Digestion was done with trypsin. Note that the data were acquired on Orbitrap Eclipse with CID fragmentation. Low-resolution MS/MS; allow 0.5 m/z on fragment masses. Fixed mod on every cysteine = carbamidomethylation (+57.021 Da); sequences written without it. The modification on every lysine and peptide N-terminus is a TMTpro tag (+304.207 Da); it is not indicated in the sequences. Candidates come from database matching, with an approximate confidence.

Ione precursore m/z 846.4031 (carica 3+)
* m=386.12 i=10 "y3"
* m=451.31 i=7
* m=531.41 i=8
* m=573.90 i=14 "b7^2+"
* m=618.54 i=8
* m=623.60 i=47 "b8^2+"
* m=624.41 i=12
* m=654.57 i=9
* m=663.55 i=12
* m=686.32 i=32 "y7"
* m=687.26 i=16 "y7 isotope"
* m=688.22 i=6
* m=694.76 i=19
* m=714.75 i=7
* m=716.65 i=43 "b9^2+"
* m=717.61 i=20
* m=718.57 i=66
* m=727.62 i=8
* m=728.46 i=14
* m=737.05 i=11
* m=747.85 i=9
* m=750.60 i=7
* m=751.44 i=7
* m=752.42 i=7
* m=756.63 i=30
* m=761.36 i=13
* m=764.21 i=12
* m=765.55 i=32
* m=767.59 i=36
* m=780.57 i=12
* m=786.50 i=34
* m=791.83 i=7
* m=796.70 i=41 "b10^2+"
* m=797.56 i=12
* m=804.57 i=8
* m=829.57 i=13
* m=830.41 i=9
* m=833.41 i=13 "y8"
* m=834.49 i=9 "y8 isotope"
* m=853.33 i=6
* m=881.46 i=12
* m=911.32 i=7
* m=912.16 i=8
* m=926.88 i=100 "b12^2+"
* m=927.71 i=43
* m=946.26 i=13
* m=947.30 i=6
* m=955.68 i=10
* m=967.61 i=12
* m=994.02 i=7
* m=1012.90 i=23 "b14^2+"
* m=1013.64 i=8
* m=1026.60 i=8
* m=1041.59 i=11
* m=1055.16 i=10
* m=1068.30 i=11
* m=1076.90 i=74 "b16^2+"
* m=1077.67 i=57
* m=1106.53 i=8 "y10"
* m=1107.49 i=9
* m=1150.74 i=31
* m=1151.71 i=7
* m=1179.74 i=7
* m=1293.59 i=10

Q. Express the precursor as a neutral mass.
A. 2536.187 Da, which is the difference m/z − 1.00728 multiplied by 3.

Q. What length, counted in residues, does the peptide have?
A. Peptide length = 19 residues.

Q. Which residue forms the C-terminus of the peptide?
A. Y = tyrosine.

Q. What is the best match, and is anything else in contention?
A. LCRPDAEVWCLFGDGAFGY
How sure: confident

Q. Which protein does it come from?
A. 2-hydroxyacyl-CoA lyase 2 (ILVBL, A1L0T0), residues 508 to 526.

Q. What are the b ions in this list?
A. b7, b8, b9, b10, b12, b14 and b16.

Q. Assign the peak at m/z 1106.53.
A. For m/z 1106.53, the assignment is y10: the last 10 residues (CLFGDGAFGY), charge 1+.